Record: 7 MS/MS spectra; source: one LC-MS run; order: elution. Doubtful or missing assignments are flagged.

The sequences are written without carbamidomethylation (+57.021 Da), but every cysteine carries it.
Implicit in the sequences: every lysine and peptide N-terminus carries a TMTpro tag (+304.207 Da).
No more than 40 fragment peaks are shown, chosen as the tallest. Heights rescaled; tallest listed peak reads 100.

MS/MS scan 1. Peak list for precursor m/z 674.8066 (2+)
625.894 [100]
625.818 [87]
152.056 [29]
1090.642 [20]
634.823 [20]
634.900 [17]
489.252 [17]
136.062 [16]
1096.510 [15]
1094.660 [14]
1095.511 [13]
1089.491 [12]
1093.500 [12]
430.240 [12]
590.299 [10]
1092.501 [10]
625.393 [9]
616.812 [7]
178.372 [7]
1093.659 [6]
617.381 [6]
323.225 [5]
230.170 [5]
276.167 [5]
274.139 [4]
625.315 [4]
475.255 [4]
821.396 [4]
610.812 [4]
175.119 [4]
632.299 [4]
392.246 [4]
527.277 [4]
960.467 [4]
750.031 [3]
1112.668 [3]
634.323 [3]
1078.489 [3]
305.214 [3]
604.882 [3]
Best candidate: STGS[Phospho]SDRPSA
Reliability: low, 40%
Also possible: ST[Phospho]GSSDRPSA (very low, 30%); S[Phospho]TGSSDRPSA (very low, 5%)
Neutral mass: 1347.599 Da
Explained peaks for the first candidate:
625.894 [100] "unassigned"
625.818 [87] "prec-H3PO4++"
152.056 [29] "unassigned"
1090.642 [20] "unassigned"
634.823 [20] "unassigned"
634.900 [17] "unassigned"
489.252 [17] "b7-H3PO4++"
136.062 [16] "unassigned"
1096.510 [15] "unassigned"
1094.660 [14] "unassigned"
1095.511 [13] "unassigned"
1089.491 [12] "unassigned"
1093.500 [12] "unassigned"
430.240 [12] "y4"
590.299 [10] "unassigned"
1092.501 [10] "unassigned"
625.393 [9] "unassigned"
616.812 [7] "unassigned"
178.372 [7] "unassigned"
1093.659 [6] "unassigned"
617.381 [6] "unassigned"
323.225 [5] "unassigned"
230.170 [5] "unassigned"
276.167 [5] "unassigned"
274.139 [4] "y3"
625.315 [4] "unassigned"
475.255 [4] "unassigned"
821.396 [4] "b6-H3PO4"
610.812 [4] "unassigned"
175.119 [4] "unassigned"
632.299 [4] "y6"
392.246 [4] "b1"
527.277 [4] "unassigned"
960.467 [4] "unassigned"
750.031 [3] "unassigned"
1112.668 [3] "unassigned"
634.323 [3] "unassigned"
1078.489 [3] "unassigned"
305.214 [3] "cleaved tag"
604.882 [3] "unassigned"

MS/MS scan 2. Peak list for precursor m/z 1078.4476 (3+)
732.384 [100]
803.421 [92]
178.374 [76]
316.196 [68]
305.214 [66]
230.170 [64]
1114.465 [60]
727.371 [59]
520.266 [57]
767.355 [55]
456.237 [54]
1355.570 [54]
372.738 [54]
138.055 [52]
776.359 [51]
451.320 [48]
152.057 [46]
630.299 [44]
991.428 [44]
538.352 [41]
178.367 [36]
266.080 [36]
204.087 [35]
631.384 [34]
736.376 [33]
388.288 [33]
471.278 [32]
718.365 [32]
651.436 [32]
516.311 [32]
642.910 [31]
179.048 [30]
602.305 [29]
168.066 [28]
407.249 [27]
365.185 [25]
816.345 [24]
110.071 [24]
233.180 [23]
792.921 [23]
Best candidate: SRT[Phospho]LS[Phospho]QSS[Phospho]ESGTLPSGPPGHTMEVSC
Reliability: very low, 15%
Also possible: SRT[Phospho]LS[Phospho]QSSES[Phospho]GTLPSGPPGHTMEVSC (very low, 15%); S[Phospho]RTLS[Phospho]QSS[Phospho]ESGTLPSGPPGHTMEVSC (very low, 15%); S[Phospho]RTLS[Phospho]QSSES[Phospho]GTLPSGPPGHTMEVSC (very low, 10%)
Neutral mass: 3232.321 Da
Explained peaks for the first candidate:
732.384 [100] "unassigned"
803.421 [92] "unassigned"
178.374 [76] "unassigned"
316.196 [68] "b3-H3PO4++"
305.214 [66] "cleaved tag"
230.170 [64] "unassigned"
1114.465 [60] "y10"
727.371 [59] "unassigned"
520.266 [57] "b6-H3PO4++"
767.355 [55] "unassigned"
456.237 [54] "b5-H3PO4++"
1355.570 [54] "y13"
372.738 [54] "b4-H3PO4++"
138.055 [52] "unassigned"
776.359 [51] "unassigned"
451.320 [48] "unassigned"
152.057 [46] "unassigned"
630.299 [44] "unassigned"
991.428 [44] "b5-H2O"
538.352 [41] "unassigned"
178.367 [36] "unassigned"
266.080 [36] "y2"
204.087 [35] "unassigned"
631.384 [34] "b3-H3PO4"
736.376 [33] "unassigned"
388.288 [33] "unassigned"
471.278 [32] "unassigned"
718.365 [32] "unassigned"
651.436 [32] "unassigned"
516.311 [32] "unassigned"
642.910 [31] "unassigned"
179.048 [30] "y1"
602.305 [29] "unassigned"
168.066 [28] "unassigned"
407.249 [27] "unassigned"
365.185 [25] "b3++"
816.345 [24] "unassigned"
110.071 [24] "H immonium"
233.180 [23] "unassigned"
792.921 [23] "unassigned"

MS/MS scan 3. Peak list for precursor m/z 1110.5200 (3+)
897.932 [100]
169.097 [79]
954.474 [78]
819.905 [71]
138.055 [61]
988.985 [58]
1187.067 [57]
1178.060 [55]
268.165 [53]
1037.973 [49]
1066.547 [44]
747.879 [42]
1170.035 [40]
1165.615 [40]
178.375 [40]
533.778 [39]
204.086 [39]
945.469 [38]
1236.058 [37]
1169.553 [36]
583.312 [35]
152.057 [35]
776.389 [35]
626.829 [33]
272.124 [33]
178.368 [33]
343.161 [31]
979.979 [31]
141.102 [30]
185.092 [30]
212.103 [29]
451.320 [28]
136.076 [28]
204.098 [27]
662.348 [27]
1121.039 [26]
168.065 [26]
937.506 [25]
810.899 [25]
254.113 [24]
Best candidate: RSPYEEVSAGNGSSS[Phospho]LSYTNPAVVTTSAN
Reliability: low, 45%
Also possible: RSPYEEVSAGNGSS[Phospho]SLSYTNPAVVTTSAN (very low, 30%); RSPYEEVSAGNGS[Phospho]SSLSYTNPAVVTTSAN (very low, 15%)
Source protein: Mucin-1 (Muc1, Q02496) | Position in protein: 601-629 | Species: Mus musculus | Neutral mass: 3328.538 Da
Explained peaks for the first candidate:
897.932 [100] "b15-H3PO4++"
169.097 [79] "int. PA"
954.474 [78] "b16-H3PO4++"
819.905 [71] "b13++"
138.055 [61] "unassigned"
988.985 [58] "unassigned"
1187.067 [57] "b20-H3PO4++"
1178.060 [55] "unassigned"
268.165 [53] "int. PAV"
1037.973 [49] "b17-H2O++"
1066.547 [44] "b6"
747.879 [42] "b11++"
1170.035 [40] "b19-H2O++"
1165.615 [40] "b7"
178.375 [40] "unassigned"
533.778 [39] "b6++"
204.086 [39] "unassigned"
945.469 [38] "unassigned"
1236.058 [37] "b20++"
1169.553 [36] "unassigned"
583.312 [35] "b7++"
152.057 [35] "unassigned"
776.389 [35] "b12++"
626.829 [33] "b8++"
272.124 [33] "unassigned"
178.368 [33] "unassigned"
343.161 [31] "unassigned"
979.979 [31] "unassigned"
141.102 [30] "int. PA-CO"
185.092 [30] "int. SP"
212.103 [29] "int. NP"
451.320 [28] "unassigned"
136.076 [28] "Y immonium"
204.098 [27] "y2"
662.348 [27] "b9++"
1121.039 [26] "unassigned"
168.065 [26] "unassigned"
937.506 [25] "b5"
810.899 [25] "b13-H2O++"
254.113 [24] "unassigned"

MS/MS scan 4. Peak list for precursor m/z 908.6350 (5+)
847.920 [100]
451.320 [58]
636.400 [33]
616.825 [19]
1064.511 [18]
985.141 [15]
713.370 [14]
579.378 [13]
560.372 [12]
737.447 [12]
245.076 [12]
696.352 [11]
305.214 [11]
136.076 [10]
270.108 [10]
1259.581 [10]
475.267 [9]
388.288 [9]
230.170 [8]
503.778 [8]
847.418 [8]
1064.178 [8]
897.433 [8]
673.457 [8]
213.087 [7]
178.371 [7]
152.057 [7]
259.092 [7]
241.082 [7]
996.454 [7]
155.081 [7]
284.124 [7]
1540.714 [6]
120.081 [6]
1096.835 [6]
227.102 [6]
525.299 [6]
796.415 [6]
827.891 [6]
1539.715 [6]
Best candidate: FEDYLREPAPGDPGCGPEELRPPSPAS[Phospho]PEGPDTGQK via the M+1 peak
Reliability: low, 50%
Also possible: FEDYLREPAPGDPGCGPEELRPPS[Phospho]PASPEGPDTGQK via the M+1 peak (low, 40%)
Source protein: Oxidation resistance protein 1 (Oxr1, E9Q0A7) | Position in protein: 36-71 | Species: Mus musculus | Neutral mass: 4538.139 Da (M+1 peak)
Explained peaks for the first candidate:
847.920 [100] "b12++"
451.320 [58] "y1"
636.400 [33] "y3"
616.825 [19] "y9++"
1064.511 [18] "unassigned"
985.141 [15] "unassigned"
713.370 [14] "b9++"
579.378 [13] "y2"
560.372 [12] "unassigned"
737.447 [12] "y4"
245.076 [12] "int. ED"
696.352 [11] "b3"
305.214 [11] "cleaved tag"
136.076 [10] "Y immonium"
270.108 [10] "int. PGD"
1259.581 [10] "unassigned"
475.267 [9] "y6++"
388.288 [9] "unassigned"
230.170 [8] "unassigned"
503.778 [8] "y7++"
847.418 [8] "unassigned"
1064.178 [8] "unassigned"
897.433 [8] "b21+++"
673.457 [8] "unassigned"
213.087 [7] "int. DP"
178.371 [7] "unassigned"
152.057 [7] "unassigned"
259.092 [7] "int. EE"
241.082 [7] "int. EE-H2O"
996.454 [7] "b15-NH3++"
155.081 [7] "int. PG"
284.124 [7] "int. GPE"
1540.714 [6] "unassigned"
120.081 [6] "F immonium"
1096.835 [6] "unassigned"
227.102 [6] "int. EP"
525.299 [6] "unassigned"
796.415 [6] "unassigned"
827.891 [6] "y13++"
1539.715 [6] "unassigned"

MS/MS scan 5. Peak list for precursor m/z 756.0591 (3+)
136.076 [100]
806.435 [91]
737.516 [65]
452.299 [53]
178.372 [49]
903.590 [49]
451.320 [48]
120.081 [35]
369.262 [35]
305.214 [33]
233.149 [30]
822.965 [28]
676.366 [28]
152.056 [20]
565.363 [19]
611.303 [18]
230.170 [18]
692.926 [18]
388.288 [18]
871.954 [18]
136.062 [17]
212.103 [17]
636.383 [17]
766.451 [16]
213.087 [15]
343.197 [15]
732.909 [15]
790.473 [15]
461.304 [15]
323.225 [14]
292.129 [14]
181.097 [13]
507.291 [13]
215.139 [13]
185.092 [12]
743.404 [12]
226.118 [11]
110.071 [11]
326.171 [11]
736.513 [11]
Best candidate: KPS[Phospho]PPSSLEMYQTL
Reliability: high, 90%
Formula: C86[13C]14H163N18[15N]4O32PS | Calculated mass: 2265.1613 Da | Mass error: -2.6 ppm | Source protein: Stromal interaction molecule 2 (Stim2, P83093) | Position in protein: 607-620 | Species: Mus musculus | Neutral mass: 2265.155 Da | Cleavage: one end was not made by the enzyme
Explained peaks:
136.076 [100] "Y immonium"
806.435 [91] "b9++"
737.516 [65] "b1"
452.299 [53] "b3-H3PO4++"
178.372 [49] "unassigned"
903.590 [49] "b3-H3PO4"
451.320 [48] "unassigned"
120.081 [35] "unassigned"
369.262 [35] "b1++"
305.214 [33] "cleaved tag"
233.149 [30] "y2"
822.965 [28] "b10-H3PO4++"
676.366 [28] "b7-H2O++"
152.056 [20] "unassigned"
565.363 [19] "unassigned"
611.303 [18] "int. PPSSLE"
230.170 [18] "unassigned"
692.926 [18] "b8-H3PO4++"
388.288 [18] "unassigned"
871.954 [18] "b10++"
136.062 [17] "unassigned"
212.103 [17] "unassigned"
636.383 [17] "b7-H3PO4++"
766.451 [16] "unassigned"
213.087 [15] "unassigned"
343.197 [15] "y3-H2O"
732.909 [15] "b8-H2O++"
790.473 [15] "unassigned"
461.304 [15] "unassigned"
323.225 [14] "unassigned"
292.129 [14] "int. YQ"
181.097 [13] "unassigned"
507.291 [13] "unassigned"
215.139 [13] "y2-H2O"
185.092 [12] "int. PS"
743.404 [12] "unassigned"
226.118 [11] "unassigned"
110.071 [11] "unassigned"
326.171 [11] "unassigned"
736.513 [11] "unassigned"

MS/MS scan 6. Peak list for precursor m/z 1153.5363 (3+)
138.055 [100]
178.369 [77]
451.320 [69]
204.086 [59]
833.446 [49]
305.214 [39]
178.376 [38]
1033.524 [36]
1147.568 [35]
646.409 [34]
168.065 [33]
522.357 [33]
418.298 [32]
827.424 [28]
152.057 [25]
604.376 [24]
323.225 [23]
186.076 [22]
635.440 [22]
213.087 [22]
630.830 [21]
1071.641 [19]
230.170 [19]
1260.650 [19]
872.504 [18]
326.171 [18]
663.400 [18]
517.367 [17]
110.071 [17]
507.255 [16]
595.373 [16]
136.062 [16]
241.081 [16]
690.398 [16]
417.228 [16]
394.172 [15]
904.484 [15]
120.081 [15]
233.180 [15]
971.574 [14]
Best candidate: WLNDAENLSSDSTASSPSALNS[Phospho]PGLGAEGLN
Reliability: very low, 25%
Also possible: WLNDAENLSSDSTASS[Phospho]PSALNSPGLGAEGLN (very low, 15%)
Neutral mass: 3457.587 Da
Explained peaks for the first candidate:
138.055 [100] "unassigned"
178.369 [77] "unassigned"
451.320 [69] "unassigned"
204.086 [59] "unassigned"
833.446 [49] "b4"
305.214 [39] "cleaved tag"
178.376 [38] "unassigned"
1033.524 [36] "b6"
1147.568 [35] "b7"
646.409 [34] "unassigned"
168.065 [33] "unassigned"
522.357 [33] "unassigned"
418.298 [32] "unassigned"
827.424 [28] "y9"
152.057 [25] "unassigned"
604.376 [24] "b2"
323.225 [23] "unassigned"
186.076 [22] "unassigned"
635.440 [22] "unassigned"
213.087 [22] "unassigned"
630.830 [21] "unassigned"
1071.641 [19] "unassigned"
230.170 [19] "unassigned"
1260.650 [19] "b8"
872.504 [18] "unassigned"
326.171 [18] "unassigned"
663.400 [18] "unassigned"
517.367 [17] "unassigned"
110.071 [17] "unassigned"
507.255 [16] "unassigned"
595.373 [16] "unassigned"
136.062 [16] "unassigned"
241.081 [16] "unassigned"
690.398 [16] "unassigned"
417.228 [16] "unassigned"
394.172 [15] "unassigned"
904.484 [15] "b5"
120.081 [15] "unassigned"
233.180 [15] "unassigned"
971.574 [14] "unassigned"

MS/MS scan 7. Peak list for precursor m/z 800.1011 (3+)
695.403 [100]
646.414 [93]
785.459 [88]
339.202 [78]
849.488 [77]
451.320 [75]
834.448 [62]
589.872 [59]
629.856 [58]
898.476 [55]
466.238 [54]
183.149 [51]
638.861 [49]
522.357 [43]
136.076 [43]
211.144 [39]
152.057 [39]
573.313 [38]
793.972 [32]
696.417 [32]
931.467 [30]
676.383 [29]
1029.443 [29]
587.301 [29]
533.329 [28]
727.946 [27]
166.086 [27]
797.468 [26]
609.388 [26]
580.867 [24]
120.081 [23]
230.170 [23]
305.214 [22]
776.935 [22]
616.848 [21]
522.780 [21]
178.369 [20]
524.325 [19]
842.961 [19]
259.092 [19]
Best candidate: SKSAT[Phospho]LLYDQPLQVF
Reliability: moderate, 70%
Also possible: SKS[Phospho]ATLLYDQPLQVF (very low, 25%); S[Phospho]KSATLLYDQPLQVF (very low, 5%)
Source protein: Erbin (Erbin, Q80TH2) | Position in protein: 910-924 | Species: Mus musculus | Neutral mass: 2397.281 Da
Explained peaks for the first candidate:
695.403 [100] "b7++"
646.414 [93] "b7-H3PO4++"
785.459 [88] "b9-H3PO4++"
339.202 [78] "int. QPL"
849.488 [77] "b10-H3PO4++"
451.320 [75] "unassigned"
834.448 [62] "b9++"
589.872 [59] "b6-H3PO4++"
629.856 [58] "b6-H2O++"
898.476 [55] "b10++"
466.238 [54] "unassigned"
183.149 [51] "int. PL-CO"
638.861 [49] "b6++"
522.357 [43] "unassigned"
136.076 [43] "Y immonium"
211.144 [39] "int. PL"
152.057 [39] "unassigned"
573.313 [38] "b5-H2O++"
793.972 [32] "unassigned"
696.417 [32] "unassigned"
931.467 [30] "unassigned"
676.383 [29] "unassigned"
1029.443 [29] "unassigned"
587.301 [29] "unassigned"
533.329 [28] "b5-H3PO4++"
727.946 [27] "b8-H3PO4++"
166.086 [27] "y1"
797.468 [26] "unassigned"
609.388 [26] "unassigned"
580.867 [24] "unassigned"
120.081 [23] "F immonium"
230.170 [23] "unassigned"
305.214 [22] "cleaved tag"
776.935 [22] "b8++"
616.848 [21] "unassigned"
522.780 [21] "unassigned"
178.369 [20] "unassigned"
524.325 [19] "unassigned"
842.961 [19] "unassigned"
259.092 [19] "unassigned"

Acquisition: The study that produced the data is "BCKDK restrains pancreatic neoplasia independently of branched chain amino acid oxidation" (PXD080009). Taxonomy: Mus musculus. Pancreas ground under liquid nitrogen, lysed with SDC, S-trap tryptic digestion, TMTpro 16-plex labelling, Fe-NTA phosphopeptide enrichment, nanoLC Orbitrap Fusion Lumos with FAIMS, DDA hrMS2. Recorded for this sample: material: pancreas tissue; extract: phosphopeptide enrichment (Fe-NTA). The protein sample was treated with trypsin for digestion. MS instrument: Orbitrap Fusion Lumos | fragmentation: HCD.